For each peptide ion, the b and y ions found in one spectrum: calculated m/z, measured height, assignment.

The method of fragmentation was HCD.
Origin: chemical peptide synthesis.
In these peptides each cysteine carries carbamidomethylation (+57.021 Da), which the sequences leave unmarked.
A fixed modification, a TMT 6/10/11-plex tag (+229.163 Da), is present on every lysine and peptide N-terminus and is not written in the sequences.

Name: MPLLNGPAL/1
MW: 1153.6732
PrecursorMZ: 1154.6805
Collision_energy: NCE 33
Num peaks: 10
300.192 13 y(3)
357.213 9 y(4)
361.211 100 b(1)
458.263 18 b(2)
471.256 9 y(5)
571.348 98 b(3)
684.432 73 b(4)
794.477 42 y(8)
798.474 66 b(5)
855.496 38 b(6)

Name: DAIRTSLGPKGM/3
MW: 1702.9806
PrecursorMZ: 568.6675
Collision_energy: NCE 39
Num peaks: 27
150.058 12 y(1)
207.080 15 y(2)
331.199 28 y(4)(2+)
343.213 45 b(4)(2+)
345.197 100 b(1)
359.710 18 y(5)(2+)
393.737 7 b(5)(2+)
416.234 92 b(2)
437.253 17 b(6)(2+)
493.795 8 b(7)(2+)
522.306 22 b(8)(2+)
529.318 61 b(3)
564.338 26 y(3)
570.832 9 b(9)(2+)
644.884 4 y(10)(2+)
661.390 48 y(4)
680.403 55 y(11)(2+)
685.419 7 b(4)
718.412 81 y(5)
786.467 2 b(5)
831.496 14 y(6)
873.499 3 b(6)
918.528 12 y(7)
986.583 3 b(7)
1019.576 11 y(8)
1043.605 5 b(8)
1140.657 4 b(9)

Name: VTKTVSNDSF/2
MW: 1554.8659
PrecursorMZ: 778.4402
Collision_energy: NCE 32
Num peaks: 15
166.086 3 y(1)
253.118 2 y(2)
329.239 9 b(1)
430.286 3 b(2)
494.334 16 b(5)(2+)
537.850 8 b(6)(2+)
569.220 1 y(5)
594.871 11 b(7)(2+)
652.385 100 b(8)(2+)
695.901 24 b(9)(2+)
787.544 3 b(3)
888.592 3 b(4)
987.660 3 b(5)
1126.594 3 y(8)
1227.642 11 y(9)

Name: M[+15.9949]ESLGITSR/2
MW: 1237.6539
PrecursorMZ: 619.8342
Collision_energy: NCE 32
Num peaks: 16
175.119 100 y(1)
262.151 19 y(2)
363.199 15 y(3)
377.206 40 b(1)
476.283 7 y(4)
506.248 24 b(2)
533.304 27 y(5)
593.280 15 b(3)
646.388 32 y(6)
706.364 20 b(4)
733.420 81 y(7)
763.386 54 b(5)
862.463 86 y(8)
876.470 54 b(6)
977.518 27 b(7)
1064.550 16 b(8)

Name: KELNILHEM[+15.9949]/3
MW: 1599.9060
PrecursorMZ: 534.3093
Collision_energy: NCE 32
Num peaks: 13
166.053 6 y(1)
295.096 4 y(2)
358.739 2 b(2)(2+)
415.281 2 b(3)(2+)
432.155 7 y(3)
472.302 24 b(4)(2+)
528.845 57 b(5)(2+)
585.387 100 b(6)(2+)
653.916 19 b(7)(2+)
718.437 5 b(8)(2+)
943.598 2 b(4)
1056.682 4 b(5)
1169.766 7 b(6)

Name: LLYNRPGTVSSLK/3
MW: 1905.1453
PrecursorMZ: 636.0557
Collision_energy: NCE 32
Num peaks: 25
343.254 50 b(1)
376.276 55 y(1)
445.276 75 b(5)(2+)
456.338 34 b(2)
489.360 32 y(2)
509.311 14 y(8)(2+)
522.314 5 b(7)(2+)
572.837 9 b(8)(2+)
576.392 32 y(3)
587.361 5 y(9)(2+)
619.402 25 b(3)
622.372 11 b(9)(2+)
644.383 11 y(10)(2+)
663.424 80 y(4)
665.888 7 b(10)(2+)
709.404 14 b(11)(2+)
725.914 41 y(11)(2+)
733.445 16 b(4)
762.492 25 y(5)
765.946 14 b(12)(2+)
782.456 100 y(12)(2+)
863.540 9 y(6)
889.546 11 b(5)
920.561 7 y(7)
1017.614 57 y(8)

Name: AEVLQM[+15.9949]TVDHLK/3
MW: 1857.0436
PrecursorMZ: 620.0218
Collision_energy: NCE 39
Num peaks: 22
301.207 7 b(1)
313.713 43 y(3)(2+)
371.226 21 y(4)(2+)
376.276 100 y(1)
420.761 7 y(5)(2+)
430.250 31 b(2)
471.285 7 y(6)(2+)
489.360 87 y(2)
529.318 80 b(3)
544.802 2 y(7)(2+)
626.419 55 y(3)
642.402 72 b(4)
665.374 1 y(9)(2+)
685.353 2 b(10)(2+)
741.446 46 y(4)
770.461 55 b(5)
840.514 12 y(5)
917.496 5 b(6)
941.562 8 y(6)
1018.544 2 b(7)
1117.612 1 b(8)
1232.639 4 b(9)

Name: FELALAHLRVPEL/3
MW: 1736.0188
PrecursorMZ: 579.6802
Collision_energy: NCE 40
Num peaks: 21
132.102 7 y(1)
261.145 2 y(2)
358.197 12 y(3)
377.239 10 b(1)
432.259 13 y(7)(2+)
457.266 2 y(4)
467.777 2 y(8)(2+)
506.281 61 b(2)
562.837 3 b(8)(2+)
613.367 22 y(5)
619.365 66 b(3)
640.887 19 b(9)(2+)
690.402 100 b(4)
726.451 37 y(6)
803.486 35 b(5)
863.510 27 y(7)
874.524 21 b(6)
934.547 22 y(8)
1047.631 4 y(9)
1118.668 2 y(10)
1124.667 1 b(8)

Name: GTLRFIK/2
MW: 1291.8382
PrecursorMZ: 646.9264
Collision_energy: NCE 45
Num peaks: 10
287.192 32 b(1)
329.216 11 b(4)(2+)
376.276 100 y(1)
388.239 55 b(2)
489.360 40 y(2)
501.323 68 b(3)
636.428 43 y(3)
657.424 42 b(4)
804.493 17 b(5)
917.577 20 b(6)

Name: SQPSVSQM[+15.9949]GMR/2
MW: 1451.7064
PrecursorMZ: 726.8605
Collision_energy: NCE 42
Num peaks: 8
175.119 62 y(1)
317.202 98 b(1)
445.261 100 b(2)
542.314 6 b(3)
629.346 38 b(4)
728.414 39 b(5)
815.446 24 b(6)
943.505 27 b(7)

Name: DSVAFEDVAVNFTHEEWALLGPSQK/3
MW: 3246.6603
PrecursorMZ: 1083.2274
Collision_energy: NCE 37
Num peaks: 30
345.197 13 b(1)
376.276 30 y(1)
432.229 13 b(2)
504.334 12 y(2)
531.298 18 b(3)
591.366 5 y(3)
602.335 28 b(4)
688.419 49 y(4)
745.441 100 y(5)
749.403 17 b(5)
812.438 3 y(12)(2+)
858.525 43 y(6)
878.446 12 b(6)
881.436 9 b(14)(2+)
945.957 24 b(15)(2+)
971.609 27 y(7)
993.473 49 b(7)
1010.479 33 b(16)(2+)
1042.646 21 y(8)
1092.541 19 b(8)
1103.518 11 b(17)(2+)
1139.037 15 b(18)(2+)
1163.578 26 b(9)
1195.579 4 b(19)(2+)
1228.725 12 y(9)
1262.647 13 b(10)
1357.768 6 y(10)
1376.690 7 b(11)
1486.810 3 y(11)
1623.869 2 y(12)

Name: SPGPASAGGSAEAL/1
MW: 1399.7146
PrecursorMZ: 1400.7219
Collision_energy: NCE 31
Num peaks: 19
317.202 41 b(1)
414.255 1 b(2)
471.276 17 b(3)
568.329 2 b(4)
604.294 2 y(7)
639.366 23 b(5)
675.331 3 y(8)
726.398 26 b(6)
762.363 3 y(9)
797.435 26 b(7)
854.457 14 b(8)
911.478 13 b(9)
930.453 13 y(11)
987.474 5 y(12)
998.510 18 b(10)
1069.548 14 b(11)
1084.527 100 y(13)
1198.590 28 b(12)
1269.627 18 b(13)